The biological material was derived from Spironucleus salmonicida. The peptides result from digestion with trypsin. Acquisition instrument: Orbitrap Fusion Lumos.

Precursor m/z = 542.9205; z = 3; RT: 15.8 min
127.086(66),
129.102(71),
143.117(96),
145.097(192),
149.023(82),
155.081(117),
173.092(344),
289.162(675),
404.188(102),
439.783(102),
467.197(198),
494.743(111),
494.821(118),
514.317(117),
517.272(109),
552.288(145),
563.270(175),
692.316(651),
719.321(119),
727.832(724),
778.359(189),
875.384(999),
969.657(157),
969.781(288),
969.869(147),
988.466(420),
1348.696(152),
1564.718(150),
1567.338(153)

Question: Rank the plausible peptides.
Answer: ATAGNSHLGGEDIDNR [0.99]

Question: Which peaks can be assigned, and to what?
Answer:
- 145.10: a2
- 155.08: b2-H2O
- 173.09: b2
- 289.16: y2
- 404.19: y3
- 494.74: y9++
- 517.27: y4
- 563.27: y10++
- 692.32: y13++
- 719.32: y14-NH3++
- 727.83: y14++
- 778.36: y15++
- 875.38: y8
- 988.47: y9

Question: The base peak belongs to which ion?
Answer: Identity of m/z 875.384: y8 - the last 8 residues (GGEDIDNR), charge 1+.

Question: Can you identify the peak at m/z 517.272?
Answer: m/z 517.272 corresponds to y4, i.e. the last 4 residues (IDNR), charge 1+.